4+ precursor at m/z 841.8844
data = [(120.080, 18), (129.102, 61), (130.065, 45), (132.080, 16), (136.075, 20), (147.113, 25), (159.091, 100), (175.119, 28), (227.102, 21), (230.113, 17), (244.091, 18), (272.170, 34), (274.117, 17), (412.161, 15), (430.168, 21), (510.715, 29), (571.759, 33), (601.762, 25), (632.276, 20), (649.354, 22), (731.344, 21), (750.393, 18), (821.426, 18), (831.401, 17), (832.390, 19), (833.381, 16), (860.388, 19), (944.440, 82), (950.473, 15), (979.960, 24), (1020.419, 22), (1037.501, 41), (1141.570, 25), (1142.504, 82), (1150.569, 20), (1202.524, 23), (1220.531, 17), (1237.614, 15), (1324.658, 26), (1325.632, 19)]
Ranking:
#1 EHEHVVEC(+57.02)ISWAPESSYSSISEATGSETKK - 98%
Mods: carbamidomethylation on C8 | Formula: C143H218N38O54S | Precursor mass error: -3.5 ppm | Matched intensity: 65% | Backbone bonds with an ion: 16 of 29 | Taxon: Mus musculus
Fragment assignments: imm(W) (159.091); y18++ (944.440); y1-H2O (129.102); y10 (1037.501); b8++ (510.715); y13 (1324.658); b10-H2O++ (601.762); y1 (147.113); y19++ (979.960); b10-H2O (1202.524); b8 (1020.419); y6 (649.354); int PE (227.102); b6 (731.344); b5 (632.276); imm(Y) (136.075); b7 (860.388); a7 (832.390); y8 (821.426); y7 (750.393); int SW (274.117); int ATG (230.113); y16++ (831.401); b10 (1220.531); y12 (1237.614); y9 (950.473)

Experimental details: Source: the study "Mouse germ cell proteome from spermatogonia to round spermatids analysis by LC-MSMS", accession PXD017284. organism=Mus musculus. The sample: material: male germ cells; time: round spermatids; fraction: fraction 1. enzyme=trypsin. Fragmentation was carried out by HCD, with Q Exactive HF as the instrument.